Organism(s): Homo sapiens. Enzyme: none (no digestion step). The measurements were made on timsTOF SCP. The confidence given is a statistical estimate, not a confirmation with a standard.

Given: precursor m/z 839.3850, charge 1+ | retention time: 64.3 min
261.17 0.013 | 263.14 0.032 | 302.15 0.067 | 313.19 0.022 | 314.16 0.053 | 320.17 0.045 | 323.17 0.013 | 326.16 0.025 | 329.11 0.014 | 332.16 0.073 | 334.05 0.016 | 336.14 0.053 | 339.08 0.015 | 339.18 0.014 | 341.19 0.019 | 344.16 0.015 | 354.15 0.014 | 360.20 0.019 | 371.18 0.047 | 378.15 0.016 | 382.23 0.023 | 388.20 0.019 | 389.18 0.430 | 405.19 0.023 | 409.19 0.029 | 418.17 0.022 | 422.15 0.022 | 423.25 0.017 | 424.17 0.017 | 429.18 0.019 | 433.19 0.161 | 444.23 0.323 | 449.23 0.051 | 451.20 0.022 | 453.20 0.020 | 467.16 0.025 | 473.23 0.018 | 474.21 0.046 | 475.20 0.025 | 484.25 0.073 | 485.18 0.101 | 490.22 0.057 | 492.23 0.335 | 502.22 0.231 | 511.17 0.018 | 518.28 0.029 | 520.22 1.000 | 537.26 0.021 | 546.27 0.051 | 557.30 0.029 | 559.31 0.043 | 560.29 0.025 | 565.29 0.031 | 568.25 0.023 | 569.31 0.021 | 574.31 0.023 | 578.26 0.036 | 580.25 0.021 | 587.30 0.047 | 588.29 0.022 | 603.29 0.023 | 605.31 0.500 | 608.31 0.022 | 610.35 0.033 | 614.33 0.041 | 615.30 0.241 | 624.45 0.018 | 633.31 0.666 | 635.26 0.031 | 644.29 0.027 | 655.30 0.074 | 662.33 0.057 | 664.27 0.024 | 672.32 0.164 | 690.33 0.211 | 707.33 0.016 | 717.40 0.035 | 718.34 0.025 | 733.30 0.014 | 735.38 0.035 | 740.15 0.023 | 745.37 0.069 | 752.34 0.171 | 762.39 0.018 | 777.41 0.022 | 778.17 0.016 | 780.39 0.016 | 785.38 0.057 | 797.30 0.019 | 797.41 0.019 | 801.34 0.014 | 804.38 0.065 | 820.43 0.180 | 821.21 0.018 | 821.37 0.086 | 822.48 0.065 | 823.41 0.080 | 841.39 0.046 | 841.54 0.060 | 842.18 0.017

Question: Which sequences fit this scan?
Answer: SPFGMLGM
Estimated probability: 99%
Not ruled out: none

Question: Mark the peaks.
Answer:
y_3-H2O: 302.15
y_3: 320.17
b_3: 332.16
internal-FGM: 336.14
b_4-H2O: 371.18
b_4: 389.18
y_4-H2O: 433.19
internal-FGML: 449.23
y_4: 451.20
a_5: 492.23
b_5-H2O: 502.22
b_5: 520.22
internal-PFGML: 546.27
a_6: 605.31
b_6-H2O: 615.30
b_6: 633.31
y_6: 655.30
a_7: 662.33
b_7-H2O: 672.32
b_7: 690.33
y_7: 752.34
prec-H2O: 821.37